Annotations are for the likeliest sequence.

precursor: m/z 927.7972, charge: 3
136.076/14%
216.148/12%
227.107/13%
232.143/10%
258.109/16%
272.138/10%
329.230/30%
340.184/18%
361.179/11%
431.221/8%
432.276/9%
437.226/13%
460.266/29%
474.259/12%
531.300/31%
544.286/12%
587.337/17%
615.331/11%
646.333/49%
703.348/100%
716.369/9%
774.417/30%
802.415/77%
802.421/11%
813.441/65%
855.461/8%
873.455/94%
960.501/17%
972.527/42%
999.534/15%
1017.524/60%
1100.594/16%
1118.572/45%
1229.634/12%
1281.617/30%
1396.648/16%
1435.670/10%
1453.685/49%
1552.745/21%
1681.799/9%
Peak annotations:
- 232.143: y2 +GR
- 361.179: y3 +E
- 474.259: y4 +L
- 587.337: y5 +L
- 813.441: y7 +PE
- 960.501: y8 +F
- 1017.524: y9 +G
- 1118.572: y10 +T
- 1281.617: y11 +Y
- 1396.648: y12 +D
- 1453.685: y13 +G
- 1552.745: y14 +V
- 1681.799: y15 +E
- 216.148: b1 +[+144.1021]-A
- 329.230: b2 +L
- 460.266: b3 +M
- 531.300: b4 +A
- 646.333: b5 +D
- 703.348: b6 +G
- 802.421: b7 +V
- 873.455: b8 +A
- 972.527: b9 +V
- 1100.594: b10 +Q
- 1229.634: b11 +E
- 999.534: y9-H2O
- 1435.670: y13-H2O
- 855.461: b8-H2O
- 432.276: a3
- 258.109: int QE
- 340.184: int PEL
- 136.076: Imm-Y
Interpretation: [+144.1021]-ALMADGVAVQEVGDYTGFPELLEGR
Probability correct: 99%
Mods: an iTRAQ 4-plex tag on the N-terminus
Elemental formula: C120[13C]3H193N30[15N]O40S
Monoisotopic mass: 2780.3813 Da
Precursor mass error: -4.1 ppm
Backbone bonds with an ion: 22 of 24
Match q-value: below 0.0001

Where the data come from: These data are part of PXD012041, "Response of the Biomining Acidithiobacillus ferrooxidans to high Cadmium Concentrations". Sampled organism(s): Acidithiobacillus ferrooxidans ATCC 53993. Recorded for this sample: strain: ATCC 53993; material: cells; itraq mix: control (114), adapted to 100 mM CdSO4 (115), 60 min shock in 75 mM CdSO4 (116). Protease used: trypsin. Note that the instrument was TripleTOF 5600.